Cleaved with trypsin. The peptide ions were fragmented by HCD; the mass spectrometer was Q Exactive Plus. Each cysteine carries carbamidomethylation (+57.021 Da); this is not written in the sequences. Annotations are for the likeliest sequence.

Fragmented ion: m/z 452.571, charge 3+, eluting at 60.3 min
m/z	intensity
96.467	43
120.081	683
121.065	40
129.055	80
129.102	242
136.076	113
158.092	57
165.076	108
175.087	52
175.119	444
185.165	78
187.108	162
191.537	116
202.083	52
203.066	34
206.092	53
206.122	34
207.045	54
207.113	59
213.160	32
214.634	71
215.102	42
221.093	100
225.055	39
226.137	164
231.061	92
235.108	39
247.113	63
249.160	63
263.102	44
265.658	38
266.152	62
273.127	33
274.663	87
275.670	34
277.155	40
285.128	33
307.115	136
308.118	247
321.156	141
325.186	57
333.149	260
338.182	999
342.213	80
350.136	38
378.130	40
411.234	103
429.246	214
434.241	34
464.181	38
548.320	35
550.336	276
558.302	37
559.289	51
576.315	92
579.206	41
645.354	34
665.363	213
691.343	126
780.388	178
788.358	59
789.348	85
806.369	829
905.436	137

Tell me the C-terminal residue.
Arginine, symbol R.

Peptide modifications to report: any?
Negative.

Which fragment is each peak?
* 120.081 = Imm-F
* 136.076 = Imm-Y
* 158.092 = y1-NH3
* 175.119 = y1
* 185.165 = int. VI-CO
* 187.108 = int. DV-CO
* 202.083 = int. NS
* 203.066 = int. DD-CO
* 206.122 = b4-H2O(2+)
* 207.113 = int. SF-CO
* 213.160 = int. VI
* 215.102 = int. DV
* 226.137 = y3(2+)
* 231.061 = int. DD
* 235.108 = int. SF
* 249.160 = int. IY-CO
* 263.102 = int. FD
* 275.670 = y4(2+)
* 277.155 = int. IY
* 321.156 = y2-NH3
* 325.186 = b3-NH3
* 338.182 = y2
* 342.213 = b3
* 350.136 = int. SFD
* 378.130 = int. FDD
* 411.234 = b4-H2O
* 429.246 = b4
* 434.241 = y3-NH3
* 464.181 = int. NSFD
* 548.320 = a5
* 550.336 = y4
* 558.302 = b5-H2O
* 559.289 = b5-NH3
* 576.315 = b5
* 665.363 = y5
* 691.343 = b6
* 780.388 = y6
* 788.358 = b7-H2O
* 789.348 = b7-NH3
* 806.369 = b7
* 905.436 = b8

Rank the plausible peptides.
{"KVNSFDDVIYR": "99%"}

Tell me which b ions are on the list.
b3, b4, b5, b6, b7 and b8.

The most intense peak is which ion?
m/z 338.182 corresponds to y2, i.e. the last 2 residues (YR), charge 1+.